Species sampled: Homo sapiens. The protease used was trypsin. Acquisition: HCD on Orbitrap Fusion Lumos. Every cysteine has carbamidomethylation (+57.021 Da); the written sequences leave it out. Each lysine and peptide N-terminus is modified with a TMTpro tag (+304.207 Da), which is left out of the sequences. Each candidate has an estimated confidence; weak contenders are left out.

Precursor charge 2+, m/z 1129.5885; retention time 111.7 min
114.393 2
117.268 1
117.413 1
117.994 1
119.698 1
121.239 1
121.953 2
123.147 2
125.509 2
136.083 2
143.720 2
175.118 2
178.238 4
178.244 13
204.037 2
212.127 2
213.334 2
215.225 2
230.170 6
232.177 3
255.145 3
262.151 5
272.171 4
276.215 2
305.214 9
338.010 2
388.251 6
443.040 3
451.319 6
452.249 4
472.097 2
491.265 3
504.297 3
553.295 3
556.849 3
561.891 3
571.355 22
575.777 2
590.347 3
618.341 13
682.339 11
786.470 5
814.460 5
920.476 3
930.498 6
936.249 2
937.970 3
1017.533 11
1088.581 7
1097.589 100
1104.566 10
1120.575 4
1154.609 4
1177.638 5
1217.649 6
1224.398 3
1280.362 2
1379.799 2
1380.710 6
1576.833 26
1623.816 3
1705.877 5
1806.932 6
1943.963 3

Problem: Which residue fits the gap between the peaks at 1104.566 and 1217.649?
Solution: Delta = 113.083; match: leucine or isoleucine (L/I) (residue mass 113.084).

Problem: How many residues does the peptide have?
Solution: 17 residues long.

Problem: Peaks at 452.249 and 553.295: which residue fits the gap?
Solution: They sit 101.046 apart, and that matches threonine (T) (residue mass 101.048).

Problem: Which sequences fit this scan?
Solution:
1) M[Oxidation]TEPVYLSPSFDSVLPR (0.99)

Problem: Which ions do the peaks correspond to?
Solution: 175.118 (y1); 255.145 (y2-17); 272.171 (y2); 305.214 (whole tag); 452.249 (b1); 553.295 (b2); 571.355 (y5); 618.341 (b3-64); 682.339 (b3); 814.460 (b5-64); 920.476 (y8); 1017.533 (y9); 1097.589 (precursor-64^2+); 1104.566 (y10); 1120.575 (precursor-18^2+); 1154.609 (b7); 1177.638 (b8-64); 1217.649 (y11); 1380.710 (y12); 1576.833 (y14); 1623.816 (b12-64); 1705.877 (y15); 1806.932 (y16)

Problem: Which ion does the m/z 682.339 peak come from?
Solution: The annotation at m/z 682.339 is b3, which stands for the first 3 residues (MTE), charge 1+.